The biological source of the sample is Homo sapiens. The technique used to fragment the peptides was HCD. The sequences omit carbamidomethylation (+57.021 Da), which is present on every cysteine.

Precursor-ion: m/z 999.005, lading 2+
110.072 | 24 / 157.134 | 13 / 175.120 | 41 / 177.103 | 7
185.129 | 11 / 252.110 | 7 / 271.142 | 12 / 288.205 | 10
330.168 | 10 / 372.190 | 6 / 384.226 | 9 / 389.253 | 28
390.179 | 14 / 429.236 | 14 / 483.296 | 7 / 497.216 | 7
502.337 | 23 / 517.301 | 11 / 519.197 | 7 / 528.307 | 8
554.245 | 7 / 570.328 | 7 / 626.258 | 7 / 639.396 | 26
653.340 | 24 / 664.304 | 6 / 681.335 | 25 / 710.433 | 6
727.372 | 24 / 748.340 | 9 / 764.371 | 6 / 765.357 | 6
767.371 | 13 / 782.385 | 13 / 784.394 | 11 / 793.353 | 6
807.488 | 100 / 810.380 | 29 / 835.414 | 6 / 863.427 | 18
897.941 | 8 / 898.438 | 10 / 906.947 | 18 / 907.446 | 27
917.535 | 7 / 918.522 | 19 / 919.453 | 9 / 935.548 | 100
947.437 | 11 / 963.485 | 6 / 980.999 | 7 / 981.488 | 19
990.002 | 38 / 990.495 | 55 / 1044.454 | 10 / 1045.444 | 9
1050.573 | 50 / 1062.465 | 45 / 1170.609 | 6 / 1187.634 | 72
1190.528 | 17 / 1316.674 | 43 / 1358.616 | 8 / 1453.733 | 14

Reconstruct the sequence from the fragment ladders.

The precursor m/z of 999.005 at charge 2+ translates to a neutral mass of 1995.995 Da.

Start at 19.018 (water plus a proton) and follow the y series from the C-terminus:
y1 175.120: +156.102 = R
y2 288.205: +113.085 = L/I
y3 389.253: +101.048 = T
y4 502.337: +113.084 = L/I
y5 639.396: +137.059 = H
y6 710.433: +71.037 = A
y7 807.488: +97.055 = P
y8 935.548: +128.060 = Q
y9 1050.573: +115.025 = D
y10 1187.634: +137.061 = H
y11 1316.674: +129.040 = E
y12 1453.733: +137.059 = H
The last y ion falls 543.27 short of MH+, which corresponds to an unresolved gap

b series, reading in from the N-terminus, initial value a proton (1.007):
b2 185.129: +184.122 = a gap that could be A + L/I
b 681.335: +496.206 = an unresolved gap
b 810.380: +129.045 = E
b 947.437: +137.057 = H
b 1062.465: +115.028 = D
b 1190.528: +128.063 = Q
b 1358.616: +168.088 = a gap that could be A + P

b 185.129 plus y 1453.733 differs from the neutral mass plus two protons by 359.15 = an unresolved gap

Putting the steps together: <gap 184.122><gap 359.15>HEHDQPAHLTLR. This is not a full sequence. Any L could be I.

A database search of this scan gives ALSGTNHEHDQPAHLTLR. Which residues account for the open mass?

The gap of 184.122 is AL, calculated 184.121.
The gap of 359.15 is SGTN, calculated 359.144.
Whole peptide: calculated 1995.987 Da, measured 1995.995.

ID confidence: firm, 99%
Explained peaks: [(110.072, "H immonium"), (157.134, "a2"), (175.120, "y1"), (185.129, "b2"), (252.110, "internal NH"), (288.205, "y2"), (389.253, "y3"), (502.337, "y4"), (519.197, "internal HEHD"), (639.396, "y5"), (653.340, "a7"), (664.304, "b7-NH3"), (681.335, "b7"), (710.433, "y6"), (727.372, "y12 2+"), (748.340, "b14 2+"), (782.385, "a8"), (784.394, "y13 2+"), (793.353, "b8-NH3"), (807.488, "y7"), (810.380, "b8"), (863.427, "y15 2+"), (897.941, "y16-H2O 2+"), (898.438, "y16-NH3 2+"), (906.947, "y16 2+"), (907.446, "y16 2+ iso1"), (917.535, "y8-H2O"), (918.522, "y8-NH3"), (935.548, "y8"), (947.437, "b9"), (963.485, "y17 2+"), (990.002, "p-H2O 2+"), (990.495, "p-NH3 2+"), (1044.454, "b10-H2O"), (1045.444, "b10-NH3"), (1050.573, "y9"), (1062.465, "b10"), (1170.609, "y10-NH3"), (1187.634, "y10"), (1190.528, "b11"), (1316.674, "y11"), (1358.616, "b13"), (1453.733, "y12")]